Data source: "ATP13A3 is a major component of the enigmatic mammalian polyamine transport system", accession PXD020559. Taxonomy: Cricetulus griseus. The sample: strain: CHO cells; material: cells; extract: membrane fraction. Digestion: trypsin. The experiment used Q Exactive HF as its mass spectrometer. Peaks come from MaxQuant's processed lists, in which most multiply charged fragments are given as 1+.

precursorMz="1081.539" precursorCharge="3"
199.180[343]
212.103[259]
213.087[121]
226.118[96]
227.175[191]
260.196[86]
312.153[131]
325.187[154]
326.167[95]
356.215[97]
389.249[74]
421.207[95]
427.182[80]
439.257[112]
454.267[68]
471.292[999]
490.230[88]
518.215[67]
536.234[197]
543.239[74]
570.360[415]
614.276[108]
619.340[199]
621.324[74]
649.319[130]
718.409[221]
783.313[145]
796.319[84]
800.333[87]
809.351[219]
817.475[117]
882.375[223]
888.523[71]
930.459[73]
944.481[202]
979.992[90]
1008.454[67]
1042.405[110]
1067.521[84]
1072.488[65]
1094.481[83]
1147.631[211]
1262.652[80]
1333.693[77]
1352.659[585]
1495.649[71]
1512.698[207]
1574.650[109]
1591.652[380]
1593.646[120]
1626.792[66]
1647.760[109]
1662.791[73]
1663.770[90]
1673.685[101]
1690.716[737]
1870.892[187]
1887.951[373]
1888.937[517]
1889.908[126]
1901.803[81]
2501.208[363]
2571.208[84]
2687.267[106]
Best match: LIETVDAPDSTAAAPQSNQADSTAAVVTENKK
P(correct): 90%
Alternatives: none in contention
Modified residues: none | Molecular formula: C135H224N38O54 | Intensity explained: 29% | Bond coverage: 14 of 31 | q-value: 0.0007 | Organism: Cricetulus griseus | Measured neutral mass: 3241.595 Da | Residues the ladder does not order: T4-V5, D6-A7, P8-A13, P15-Q19, S22-A24, T28-E29, N30-K32
Labelled peaks: 1887.951 y18; 2501.208 y25; 199.180 a2; 718.409 y6; 1147.631 y11; 944.481 y18^2; 619.340 y5; 227.175 b2; 1870.892 y18-17; 817.475 y7; 439.257 b4-18; 2687.267 y27; 356.215 b3; 979.992 y19^2; 1262.652 y12; 1333.693 y13; 389.249 y3; 543.239 int(PDSTAA); 888.523 y8